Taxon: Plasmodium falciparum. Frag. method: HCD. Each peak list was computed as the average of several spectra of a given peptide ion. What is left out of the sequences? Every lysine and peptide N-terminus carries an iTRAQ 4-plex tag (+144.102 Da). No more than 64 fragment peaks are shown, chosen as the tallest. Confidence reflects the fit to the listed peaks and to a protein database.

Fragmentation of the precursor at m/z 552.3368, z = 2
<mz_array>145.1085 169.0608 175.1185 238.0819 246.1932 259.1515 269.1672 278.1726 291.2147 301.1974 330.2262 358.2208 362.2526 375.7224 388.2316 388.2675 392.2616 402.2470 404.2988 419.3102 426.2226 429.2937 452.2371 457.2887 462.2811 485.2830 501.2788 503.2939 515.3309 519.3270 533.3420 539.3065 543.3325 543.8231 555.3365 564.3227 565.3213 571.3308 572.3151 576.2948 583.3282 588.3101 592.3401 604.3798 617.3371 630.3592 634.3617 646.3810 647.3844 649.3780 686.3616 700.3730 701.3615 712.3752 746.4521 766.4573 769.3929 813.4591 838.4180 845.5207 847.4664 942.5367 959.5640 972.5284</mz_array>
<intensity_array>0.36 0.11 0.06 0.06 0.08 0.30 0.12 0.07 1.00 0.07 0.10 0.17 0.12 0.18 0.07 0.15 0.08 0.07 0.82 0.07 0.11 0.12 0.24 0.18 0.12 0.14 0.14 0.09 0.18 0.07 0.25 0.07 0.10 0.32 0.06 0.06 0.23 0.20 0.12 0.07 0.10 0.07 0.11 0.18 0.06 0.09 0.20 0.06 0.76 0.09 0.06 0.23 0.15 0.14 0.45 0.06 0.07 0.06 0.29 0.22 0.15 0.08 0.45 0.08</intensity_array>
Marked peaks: 291.2147 (y1) | 404.2988 (y2) | 533.3420 (y3) | 647.3844 (y4) | 746.4521 (y5) | 845.5207 (y6) | 259.1515 (b1) | 358.2208 (b2) | 457.2887 (b3) | 571.3308 (b4) | 700.3730 (b5) | 813.4591 (b6) | 515.3309 (y3-H2O) | 630.3592 (y4-NH3) | 330.2262 (a2) | 429.2937 (a3) | 543.3325 (precursor-H2O²⁺) | 543.8231 (precursor-NH3²⁺) | 145.1085 (tag ion)
Top hit: NVVNELK
Assignment confidence: 99%
Close rivals: none in contention
Formula: C43[13C]6H86N12[15N]2O14
Monoisotopic mass: 1102.6590 Da
Backbone bonds with an ion: 6 of 6